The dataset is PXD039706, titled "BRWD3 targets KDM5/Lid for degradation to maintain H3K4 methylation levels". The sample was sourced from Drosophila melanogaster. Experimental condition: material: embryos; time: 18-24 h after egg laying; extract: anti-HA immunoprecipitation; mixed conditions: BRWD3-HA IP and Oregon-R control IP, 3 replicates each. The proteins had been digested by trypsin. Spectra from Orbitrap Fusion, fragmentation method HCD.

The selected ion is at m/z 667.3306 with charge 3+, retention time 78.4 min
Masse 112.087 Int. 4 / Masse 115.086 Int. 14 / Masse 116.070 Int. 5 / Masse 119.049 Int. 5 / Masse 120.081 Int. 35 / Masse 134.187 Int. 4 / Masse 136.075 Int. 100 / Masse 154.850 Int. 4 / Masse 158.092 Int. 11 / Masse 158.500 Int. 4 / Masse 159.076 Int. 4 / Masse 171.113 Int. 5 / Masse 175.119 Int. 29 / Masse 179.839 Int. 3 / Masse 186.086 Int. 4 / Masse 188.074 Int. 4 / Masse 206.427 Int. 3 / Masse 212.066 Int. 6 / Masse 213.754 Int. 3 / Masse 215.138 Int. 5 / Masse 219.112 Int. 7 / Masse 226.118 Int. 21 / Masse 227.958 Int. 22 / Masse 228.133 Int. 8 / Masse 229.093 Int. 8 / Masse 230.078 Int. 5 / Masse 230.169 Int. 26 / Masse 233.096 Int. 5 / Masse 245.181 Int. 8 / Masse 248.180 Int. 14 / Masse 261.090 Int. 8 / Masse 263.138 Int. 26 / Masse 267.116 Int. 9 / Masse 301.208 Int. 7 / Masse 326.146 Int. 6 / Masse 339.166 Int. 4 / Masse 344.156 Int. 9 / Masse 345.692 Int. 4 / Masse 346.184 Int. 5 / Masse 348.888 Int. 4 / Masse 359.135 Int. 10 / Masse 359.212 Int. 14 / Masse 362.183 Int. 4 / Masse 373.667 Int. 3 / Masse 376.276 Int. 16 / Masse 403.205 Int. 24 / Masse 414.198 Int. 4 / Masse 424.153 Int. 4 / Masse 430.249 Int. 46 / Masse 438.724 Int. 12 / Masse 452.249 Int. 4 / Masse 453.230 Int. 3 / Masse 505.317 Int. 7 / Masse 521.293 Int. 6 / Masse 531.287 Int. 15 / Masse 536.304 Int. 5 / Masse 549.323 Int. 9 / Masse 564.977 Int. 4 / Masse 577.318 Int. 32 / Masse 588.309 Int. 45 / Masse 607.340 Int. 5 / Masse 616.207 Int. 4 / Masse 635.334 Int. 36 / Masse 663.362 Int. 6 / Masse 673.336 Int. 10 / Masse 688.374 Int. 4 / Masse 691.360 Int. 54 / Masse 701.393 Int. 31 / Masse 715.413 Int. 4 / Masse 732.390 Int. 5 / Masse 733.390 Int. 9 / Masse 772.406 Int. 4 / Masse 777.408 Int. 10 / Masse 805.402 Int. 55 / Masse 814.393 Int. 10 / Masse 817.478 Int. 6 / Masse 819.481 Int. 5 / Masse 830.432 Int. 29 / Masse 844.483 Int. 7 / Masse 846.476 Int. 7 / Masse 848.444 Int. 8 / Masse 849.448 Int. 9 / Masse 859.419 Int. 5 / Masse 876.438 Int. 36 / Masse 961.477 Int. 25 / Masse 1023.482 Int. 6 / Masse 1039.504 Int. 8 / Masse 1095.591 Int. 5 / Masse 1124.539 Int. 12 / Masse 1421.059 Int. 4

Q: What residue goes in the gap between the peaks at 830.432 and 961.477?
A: Peak-to-peak difference 131.045; matches methionine (M), residue mass 131.040.

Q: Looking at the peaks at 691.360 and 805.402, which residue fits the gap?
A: The spacing comes out at 114.042. That corresponds to asparagine (N), residue mass 114.043.

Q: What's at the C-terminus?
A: Arginine, symbol R.

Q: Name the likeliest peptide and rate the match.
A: [TMT6plex]-EAFNNAYMELGGLGER, firm

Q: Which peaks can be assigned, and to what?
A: 175.119 is y1 | 531.287 is y5 | 588.309 is y6 | 701.393 is y7 | 830.432 is y8 | 961.477 is y9 | 1124.539 is y10 | 359.212 is b1 | 430.249 is b2 | 577.318 is b3 | 691.360 is b4 | 805.402 is b5 | 876.438 is b6 | 1039.504 is b7 | 158.092 is y1-NH3 | 344.156 is y3-NH3 | 859.419 is b6-NH3 | 549.323 is a3 | 663.362 is a4 | 777.408 is a5 | 848.444 is a6 | 171.113 is int(LG) | 186.086 is int(NA) | 219.112 is int(AF) | 228.133 is int(LGG) | 229.093 is int(NN) | 233.096 is int(ME-CO) | 261.090 is int(ME) | 424.153 is int(YME) | 112.087 is Imm-R-NH3 | 120.081 is Imm-F | 136.075 is Imm-Y | 230.169 is whole tag

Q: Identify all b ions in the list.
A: b1, b2, b3, b4, b5, b6 and b7.

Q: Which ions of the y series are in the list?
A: y1, y5, y6, y7, y8, y9 and y10.

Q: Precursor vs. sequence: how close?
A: We calculate m/z 667.3297, so the error is +1.4 ppm.

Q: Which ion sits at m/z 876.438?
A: m/z 876.438 corresponds to b6, i.e. the first 6 residues (EAFNNA), charge 1+.